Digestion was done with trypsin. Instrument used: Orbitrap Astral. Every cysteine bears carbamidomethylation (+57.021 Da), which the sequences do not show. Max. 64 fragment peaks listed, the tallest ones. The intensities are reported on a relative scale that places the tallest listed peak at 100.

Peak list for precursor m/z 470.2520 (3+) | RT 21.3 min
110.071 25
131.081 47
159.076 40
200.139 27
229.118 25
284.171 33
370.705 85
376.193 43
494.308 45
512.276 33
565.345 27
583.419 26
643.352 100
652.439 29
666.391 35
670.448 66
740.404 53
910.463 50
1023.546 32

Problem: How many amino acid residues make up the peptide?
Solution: The peptide has 13 residues.

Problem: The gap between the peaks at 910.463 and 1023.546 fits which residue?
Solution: Delta = 113.083; match: leucine or isoleucine (L/I) (residue mass 113.084).

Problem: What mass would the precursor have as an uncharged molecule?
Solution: 1407.734 Da = 3 × (m/z − 1.00728).

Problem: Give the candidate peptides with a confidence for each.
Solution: ASNLLDETAPLHK
Conf.: confident

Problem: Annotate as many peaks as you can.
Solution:
m/z 110.07: immonium H
m/z 131.08: a2+
m/z 159.08: b2+
m/z 229.12: internal-LD
m/z 284.17: y2+
m/z 494.31: y4+
m/z 512.28: y9++
m/z 565.35: y5+
m/z 666.39: y6+
m/z 910.46: y8+
m/z 1023.55: y9+

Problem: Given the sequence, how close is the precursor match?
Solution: -1.2 ppm, based on a calculated m/z of 470.2525.

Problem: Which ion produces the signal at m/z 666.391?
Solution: The m/z 666.391 peak is y6+, meaning the last 6 residues (TAPLHK), charge 1+.

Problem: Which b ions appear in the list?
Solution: b2.

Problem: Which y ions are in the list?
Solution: y2, y4, y5, y6, y8 and y9.